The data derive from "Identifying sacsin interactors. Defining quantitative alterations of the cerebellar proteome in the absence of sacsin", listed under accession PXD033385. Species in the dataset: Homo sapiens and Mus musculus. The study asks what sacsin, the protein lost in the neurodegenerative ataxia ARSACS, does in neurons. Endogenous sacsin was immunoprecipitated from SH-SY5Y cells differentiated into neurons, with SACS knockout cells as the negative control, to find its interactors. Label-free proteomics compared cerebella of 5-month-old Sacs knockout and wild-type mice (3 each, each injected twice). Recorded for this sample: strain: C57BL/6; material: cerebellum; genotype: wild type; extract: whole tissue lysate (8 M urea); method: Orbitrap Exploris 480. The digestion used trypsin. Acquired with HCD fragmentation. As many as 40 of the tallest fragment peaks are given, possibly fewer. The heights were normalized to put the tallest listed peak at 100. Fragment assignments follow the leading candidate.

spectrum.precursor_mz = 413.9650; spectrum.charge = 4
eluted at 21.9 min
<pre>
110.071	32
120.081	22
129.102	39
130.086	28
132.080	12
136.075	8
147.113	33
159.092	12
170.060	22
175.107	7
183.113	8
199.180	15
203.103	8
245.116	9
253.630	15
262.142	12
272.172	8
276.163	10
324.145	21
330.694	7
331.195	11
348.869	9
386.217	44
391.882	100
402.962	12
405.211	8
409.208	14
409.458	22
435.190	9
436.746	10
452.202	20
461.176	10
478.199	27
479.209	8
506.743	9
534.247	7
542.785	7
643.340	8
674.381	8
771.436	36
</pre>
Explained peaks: 110.071: H immonium, 129.102: y1-H2O+, 130.086: y1-NH3+, 147.113: y1+, 159.092: W immonium, 203.103: y3++, 324.145: b2+, 386.217: y6++, 409.458: parent-H2O++++, 436.746: y7++, 452.202: b3+, 534.247: b4-NH3+, 542.785: y9-H2O++, 674.381: y5+, 771.436: y6+
Possible sequences: {"WHQVETTPLREEK": 0.99}
Chemical formula: C73H113N21O23 | Matched intensity: 46% | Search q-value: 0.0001 | Precursor neutral mass: 1651.831 Da | Order taken from the database: W1-H2, V4-T6, L9-R10